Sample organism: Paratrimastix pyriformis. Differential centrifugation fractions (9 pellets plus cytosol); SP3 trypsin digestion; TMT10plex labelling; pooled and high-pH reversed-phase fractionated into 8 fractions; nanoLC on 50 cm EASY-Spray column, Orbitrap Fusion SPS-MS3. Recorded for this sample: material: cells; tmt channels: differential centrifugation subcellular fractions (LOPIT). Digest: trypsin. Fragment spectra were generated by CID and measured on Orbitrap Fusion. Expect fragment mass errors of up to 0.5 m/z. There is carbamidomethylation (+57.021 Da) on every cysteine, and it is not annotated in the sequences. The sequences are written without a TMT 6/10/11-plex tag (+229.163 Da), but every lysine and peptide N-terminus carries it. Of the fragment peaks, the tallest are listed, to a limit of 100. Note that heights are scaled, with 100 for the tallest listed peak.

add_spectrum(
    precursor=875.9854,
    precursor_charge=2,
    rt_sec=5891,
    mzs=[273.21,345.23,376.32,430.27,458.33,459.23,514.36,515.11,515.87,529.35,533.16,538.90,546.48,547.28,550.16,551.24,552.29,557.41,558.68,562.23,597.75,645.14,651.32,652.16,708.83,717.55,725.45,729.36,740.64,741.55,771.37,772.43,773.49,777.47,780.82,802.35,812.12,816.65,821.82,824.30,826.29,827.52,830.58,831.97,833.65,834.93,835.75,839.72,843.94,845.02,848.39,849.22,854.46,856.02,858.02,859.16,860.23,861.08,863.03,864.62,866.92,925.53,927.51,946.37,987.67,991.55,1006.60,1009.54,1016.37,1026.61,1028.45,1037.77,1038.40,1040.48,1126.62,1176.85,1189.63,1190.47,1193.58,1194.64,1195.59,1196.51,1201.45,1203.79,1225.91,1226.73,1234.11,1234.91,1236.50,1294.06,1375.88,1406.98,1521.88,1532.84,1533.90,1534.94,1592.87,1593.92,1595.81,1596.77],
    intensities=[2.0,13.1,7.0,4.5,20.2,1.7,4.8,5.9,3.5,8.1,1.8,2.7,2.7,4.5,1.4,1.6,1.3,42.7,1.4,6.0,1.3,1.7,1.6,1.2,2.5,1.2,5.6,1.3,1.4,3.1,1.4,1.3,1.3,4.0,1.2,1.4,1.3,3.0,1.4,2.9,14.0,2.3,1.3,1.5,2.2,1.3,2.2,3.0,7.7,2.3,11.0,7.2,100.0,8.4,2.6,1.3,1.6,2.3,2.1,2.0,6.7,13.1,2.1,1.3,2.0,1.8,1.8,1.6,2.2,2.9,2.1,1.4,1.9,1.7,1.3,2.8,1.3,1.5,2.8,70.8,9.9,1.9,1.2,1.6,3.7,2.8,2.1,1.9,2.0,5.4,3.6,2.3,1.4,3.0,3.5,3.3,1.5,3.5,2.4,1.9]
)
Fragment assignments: b1 345.23 | y1 376.32 | a2 430.27 | b2 458.33 | b2+i 459.23 | a3 529.35 | b3 557.41 | y3 562.23 | y4 725.45 | b6 826.29 | y6 925.53 | b7 927.51 | b8 1026.61 | y9 1194.64 | y9+i 1195.59 | b11 1375.88
Top candidate: N[Deamidated]LVPGDTVYGEK
Confidence: 99%
Modified residues: deamidation on N1
Chemical formula: C73[13C]8H129N15[15N]2O25
Mass error: +0.4 ppm
Bonds covered: 8 of 11
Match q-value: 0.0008
From protein: rRNA 2'-O-methyltransferase fibrillarin (PAPYR_3237, A0ABQ8UQ75)
Position in protein: 97-108
Precursor neutral mass: 1749.956 Da
Order not shown by the fragments: P4-D6, G10-E11